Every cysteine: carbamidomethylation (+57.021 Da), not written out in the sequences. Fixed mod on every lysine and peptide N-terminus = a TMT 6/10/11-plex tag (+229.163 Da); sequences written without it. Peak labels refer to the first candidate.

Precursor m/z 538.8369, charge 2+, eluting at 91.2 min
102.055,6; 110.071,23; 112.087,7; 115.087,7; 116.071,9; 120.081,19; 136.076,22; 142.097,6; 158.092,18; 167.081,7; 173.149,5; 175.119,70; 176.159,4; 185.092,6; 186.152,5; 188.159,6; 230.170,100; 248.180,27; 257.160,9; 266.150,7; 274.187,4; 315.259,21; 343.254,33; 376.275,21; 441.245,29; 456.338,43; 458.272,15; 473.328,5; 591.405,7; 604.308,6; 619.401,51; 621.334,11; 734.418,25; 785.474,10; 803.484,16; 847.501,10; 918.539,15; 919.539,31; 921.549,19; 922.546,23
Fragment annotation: {"R-NH3 immonium": 112.09, "Y immonium": 136.08, "y1-NH3": 158.09, "internal PS-H2O": 167.08, "y1": 175.12, "internal PS": 185.09, "tag ion": 230.17, "y2-NH3": 257.16, "y2": 274.19, "a1": 315.26, "b1": 343.25, "y4-NH3": 441.25, "b2": 456.34, "y4": 458.27, "a3": 591.41, "y5-NH3": 604.31, "b3": 619.40, "y5": 621.33, "y6": 734.42, "b5-H2O": 785.47, "b5": 803.48}
Proposed peptide: ILYPSVR - 99%
Molecular formula: C48[13C]4H86N11[15N]O12; Theoretical neutral mass: 1075.6593 Da; Matched intensity: 68%; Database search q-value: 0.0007

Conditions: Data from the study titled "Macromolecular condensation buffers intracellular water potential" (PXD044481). Species of origin: Mus musculus. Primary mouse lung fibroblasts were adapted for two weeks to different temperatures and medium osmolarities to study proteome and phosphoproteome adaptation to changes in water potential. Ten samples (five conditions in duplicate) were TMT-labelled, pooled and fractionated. The sample: material: primary lung fibroblasts; tmt channels: control, hypoosmotic, hyperosmotic, low temperature, high temperature (duplicates) mixed in one run. The enzyme used for digestion was trypsin. Data were collected with HCD fragmentation on Q Exactive.